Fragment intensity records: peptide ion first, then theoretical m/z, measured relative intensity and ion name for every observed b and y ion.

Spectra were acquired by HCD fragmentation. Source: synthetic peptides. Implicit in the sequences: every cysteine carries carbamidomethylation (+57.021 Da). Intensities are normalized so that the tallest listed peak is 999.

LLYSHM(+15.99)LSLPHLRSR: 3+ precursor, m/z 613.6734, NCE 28
<peaks>
175.119	64 (y1)
227.175	302 (b2)
383.228	85 (y6²⁺)
439.770	30 (y7²⁺)
483.286	60 (y8²⁺)
539.828	81 (y9²⁺)
681.875	212 (y11²⁺)
711.384	125 (b12²⁺)
725.391	472 (y12²⁺)
806.922	999 (y13²⁺)
863.464	127 (y14²⁺)
</peaks>

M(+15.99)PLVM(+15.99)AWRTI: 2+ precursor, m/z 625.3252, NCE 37
<peaks>
132.102	55 (y1)
233.150	96 (y2)
245.095	729 (b2)
358.180	776 (b3)
389.251	341 (y3)
397.205	110 (y6²⁺)
457.248	144 (b4)
509.254	43 (b8²⁺)
551.807	123 (y9²⁺)
575.330	467 (y4)
646.367	999 (y5)
793.403	834 (y6)
892.471	818 (y7)
1005.555	351 (y8)
1102.608	168 (y9)
</peaks>

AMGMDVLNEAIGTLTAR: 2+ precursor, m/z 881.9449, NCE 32
<peaks>
175.119	236 (y1)
203.085	254 (b2)
246.156	119 (y2)
260.106	666 (b3)
347.204	245 (y3)
391.147	37 (b4)
460.288	152 (y4)
506.174	215 (b5)
561.336	145 (y5)
605.242	139 (b6)
618.357	999 (y6)
718.326	44 (b7)
731.441	461 (y7)
802.478	580 (y8)
832.369	14 (b8)
931.521	334 (y9)
961.412	39 (b9)
1032.449	16 (b10)
1045.564	771 (y10)
1158.648	642 (y11)
1257.716	131 (y12)
1372.743	165 (y13)
1560.805	29 (y15)
</peaks>

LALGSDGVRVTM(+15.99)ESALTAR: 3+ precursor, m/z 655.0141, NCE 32
<peaks>
175.119	100 (y1)
185.128	440 (b2)
298.213	24 (b3)
347.204	16 (y3)
460.288	25 (y4)
531.325	33 (y5)
618.357	62 (y6)
625.830	18 (y11²⁺)
675.364	19 (y12²⁺)
703.875	280 (y13²⁺)
761.388	131 (y14²⁺)
804.904	265 (y15²⁺)
833.415	999 (y16²⁺)
889.957	612 (y17²⁺)
925.475	282 (y18²⁺)
1094.551	18 (y10)
</peaks>

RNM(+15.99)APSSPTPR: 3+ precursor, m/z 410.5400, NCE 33
<peaks>
175.119	106 (y1)
209.597	999 (b3²⁺)
235.640	357 (y4²⁺)
245.116	116 (b4²⁺)
271.151	328 (b2)
272.172	266 (y2)
373.219	141 (y3)
418.187	741 (b3)
470.272	897 (y4)
489.224	930 (b4)
557.304	262 (y5)
644.336	338 (y6)
741.389	310 (y7)
760.341	82 (b7)
</peaks>

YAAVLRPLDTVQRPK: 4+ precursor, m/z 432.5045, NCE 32
<peaks>
147.113	81 (y1)
235.108	247 (b2)
244.166	71 (y2)
264.666	29 (y4²⁺)
306.145	52 (b3)
314.200	59 (y5²⁺)
364.724	92 (y6²⁺)
400.267	65 (y3)
405.213	9 (b4)
422.238	11 (y7²⁺)
441.602	25 (y11³⁺)
474.624	66 (y12³⁺)
498.303	106 (y13³⁺)
521.982	37 (y14³⁺)
527.306	50 (y9²⁺)
528.325	717 (y4)
600.343	18 (b11²⁺)
605.357	142 (y10²⁺)
627.394	135 (y5)
661.899	999 (y11²⁺)
674.398	13 (b6)
711.433	705 (y12²⁺)
728.441	147 (y6)
746.952	261 (y13²⁺)
843.468	54 (y7)
999.562	18 (b9)
1053.605	88 (y9)
</peaks>

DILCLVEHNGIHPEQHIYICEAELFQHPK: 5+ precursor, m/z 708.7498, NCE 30
<peaks>
147.113	122 (y1)
229.118	899 (b2)
244.166	702 (y2)
328.679	119 (y5²⁺)
342.202	183 (b3)
381.224	366 (y3)
385.221	163 (y6²⁺)
449.743	23 (y7²⁺)
485.261	89 (y8²⁺)
502.233	142 (b4)
509.283	351 (y4)
512.250	22 (y12³⁺)
549.783	24 (y9²⁺)
576.279	36 (b10²⁺)
615.317	81 (b5)
629.798	169 (y10²⁺)
631.641	148 (b16³⁺)
638.317	149 (y15³⁺)
656.352	999 (y5)
669.335	93 (b17³⁺)
686.340	124 (y11²⁺)
701.351	143 (b12²⁺)
713.682	99 (y17³⁺)
723.690	162 (b18³⁺)
759.369	85 (y18³⁺)
761.384	152 (b19³⁺)
767.872	152 (y12²⁺)
769.436	695 (y6)
814.398	43 (b14²⁺)
814.728	41 (b20³⁺)
824.414	82 (y13²⁺)
857.742	213 (b21³⁺)
878.428	159 (b15²⁺)
881.421	190 (b22³⁺)
892.943	44 (y14²⁺)
898.478	568 (y7)
899.771	40 (y22³⁺)
924.435	113 (b23³⁺)
942.785	88 (y23³⁺)
946.957	266 (b16²⁺)
969.515	394 (y8)
975.808	85 (y24³⁺)
1003.499	92 (b17²⁺)
1013.503	153 (y25³⁺)
1070.020	130 (y17²⁺)
1085.031	98 (b18²⁺)
1098.558	218 (y9)
1141.573	104 (b19²⁺)
1151.551	46 (b10)
1258.589	279 (y10)
1264.635	45 (b11)
1371.673	97 (y11)
1534.736	49 (y12)
</peaks>

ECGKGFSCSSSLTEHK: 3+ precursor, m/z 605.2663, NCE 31
<peaks>
147.113	654 (y1)
284.172	702 (y2)
290.081	212 (b2)
314.177	144 (y5²⁺)
357.693	213 (y6²⁺)
401.209	113 (y7²⁺)
413.214	262 (y3)
444.725	86 (y8²⁺)
514.262	666 (y4)
524.740	156 (y9²⁺)
568.256	222 (y10²⁺)
627.346	543 (y5)
679.287	98 (b6)
714.378	999 (y6)
762.859	539 (y14²⁺)
766.319	121 (b7)
801.410	866 (y7)
834.343	107 (b15²⁺)
842.875	150 (y15²⁺)
888.442	856 (y8)
1048.473	144 (y9)
1135.505	173 (y10)
</peaks>

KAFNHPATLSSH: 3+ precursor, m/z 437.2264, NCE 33
<peaks>
156.077	999 (y1)
200.139	11 (b2)
231.129	9 (b4²⁺)
243.109	127 (y2)
299.658	19 (b5²⁺)
330.141	109 (y3)
348.185	25 (b6²⁺)
356.685	146 (y7²⁺)
383.703	14 (b7²⁺)
425.214	56 (y8²⁺)
443.225	69 (y4)
482.236	25 (y9²⁺)
534.285	14 (b10²⁺)
544.273	91 (y5)
555.770	18 (y10²⁺)
591.289	60 (y11²⁺)
598.310	98 (b5)
615.310	66 (y6)
695.362	10 (b6)
712.362	112 (y7)
849.421	11 (y8)
</peaks>